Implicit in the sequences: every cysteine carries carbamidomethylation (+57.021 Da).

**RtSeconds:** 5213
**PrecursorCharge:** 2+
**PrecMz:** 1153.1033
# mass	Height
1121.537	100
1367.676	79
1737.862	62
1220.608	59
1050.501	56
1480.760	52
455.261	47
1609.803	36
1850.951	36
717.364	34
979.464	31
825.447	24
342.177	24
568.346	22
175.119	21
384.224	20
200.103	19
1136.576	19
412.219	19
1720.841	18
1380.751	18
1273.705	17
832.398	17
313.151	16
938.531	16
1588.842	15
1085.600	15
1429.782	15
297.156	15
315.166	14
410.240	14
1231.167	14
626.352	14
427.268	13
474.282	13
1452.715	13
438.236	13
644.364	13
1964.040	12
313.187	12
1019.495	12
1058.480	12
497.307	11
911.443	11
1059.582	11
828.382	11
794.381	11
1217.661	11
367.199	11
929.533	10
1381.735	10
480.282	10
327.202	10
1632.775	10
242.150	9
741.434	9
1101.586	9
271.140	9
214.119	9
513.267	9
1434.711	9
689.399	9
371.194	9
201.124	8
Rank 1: AAAQLIQELFVAAFDNEWLR - almost certain
Modifications: none; Elemental formula: C107H161N27O30; Calculated mass: 2304.1903 Da; Explained intensity: 69%; Bond coverage: 15 of 19; Source protein: Carbamoyl dehydratase HypE (hypE, P31905); Position in protein: 30-49; Order not shown by the fragments: N16-E17, W18-L19
Fragment ions:
175.119	y1
474.282	y3
717.364	y5
832.398	y6
979.464	y7
1050.501	y8
1121.537	y9
1220.608	y10
1367.676	y11
1480.760	y12
1609.803	y13
1737.862	y14
1850.951	y15
1964.040	y16
214.119	b3
342.177	b4
455.261	b5
568.346	b6
825.447	b8
938.531	b9
1085.600	b10
1588.842	b15
1720.841	y14-NH3
438.236	b5-NH3
427.268	a5
200.103	internal-AQ
242.150	internal-QL
271.140	internal-AAQ
313.187	internal-AQL
371.194	internal-IQE
384.224	internal-AAQL

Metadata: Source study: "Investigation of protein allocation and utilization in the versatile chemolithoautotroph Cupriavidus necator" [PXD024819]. Source organism: Cupriavidus necator H16. The protease here was trypsin. Instrument: Q Exactive HF; fragmentation: HCD.